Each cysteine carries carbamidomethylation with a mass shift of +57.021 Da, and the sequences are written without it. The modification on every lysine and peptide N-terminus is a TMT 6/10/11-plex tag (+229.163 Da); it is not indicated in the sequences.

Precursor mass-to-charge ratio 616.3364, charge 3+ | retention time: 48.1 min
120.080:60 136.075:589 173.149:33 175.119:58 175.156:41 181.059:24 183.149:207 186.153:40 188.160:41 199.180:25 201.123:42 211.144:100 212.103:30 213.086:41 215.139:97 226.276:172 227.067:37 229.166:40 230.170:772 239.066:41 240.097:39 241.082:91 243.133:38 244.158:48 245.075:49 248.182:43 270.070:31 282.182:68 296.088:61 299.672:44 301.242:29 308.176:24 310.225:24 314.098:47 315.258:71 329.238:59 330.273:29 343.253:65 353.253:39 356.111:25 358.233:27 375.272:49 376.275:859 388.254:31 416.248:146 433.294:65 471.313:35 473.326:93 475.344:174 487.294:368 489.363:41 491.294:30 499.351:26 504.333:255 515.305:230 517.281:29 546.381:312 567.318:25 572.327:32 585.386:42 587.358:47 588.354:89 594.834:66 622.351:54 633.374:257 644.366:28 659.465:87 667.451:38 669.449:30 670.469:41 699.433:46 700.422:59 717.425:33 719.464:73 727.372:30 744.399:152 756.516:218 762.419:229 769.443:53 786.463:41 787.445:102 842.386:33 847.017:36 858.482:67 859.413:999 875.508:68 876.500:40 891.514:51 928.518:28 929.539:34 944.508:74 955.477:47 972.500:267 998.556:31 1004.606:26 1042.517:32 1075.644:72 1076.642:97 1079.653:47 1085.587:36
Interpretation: WAQEDLLEEQK
Confidence in the match: 0.99
Modified residues: only the fixed ones
Theoretical neutral mass: 1845.9878 Da
Explained intensity: 47%
Cleavages seen: 9 of 10
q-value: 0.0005
Taxon: Homo sapiens
Observed mass: 1845.987 Da
Marked peaks:
859.413,b_5
376.275,y_1
230.170,whole tag
487.294,b_2
972.500,b_6
633.374,y_3
504.333,y_2
762.419,y_4
744.399,b_4
416.248,b_1
944.508,a_6
875.508,y_5
858.482,y_5-NH3
244.158,y_2-NH3^2+
955.477,b_6-NH3
587.358,a_3
1085.587,b_7
842.386,b_5-NH3
388.254,a_1
727.372,b_4-NH3

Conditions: organism=Homo sapiens. Experimental condition: strain: SaOS-2; material: osteosarcoma cells; tmt mix: MST4 overexpression and empty vector control, three replicates each. The digestion used trypsin. Setup: Orbitrap Fusion, HCD.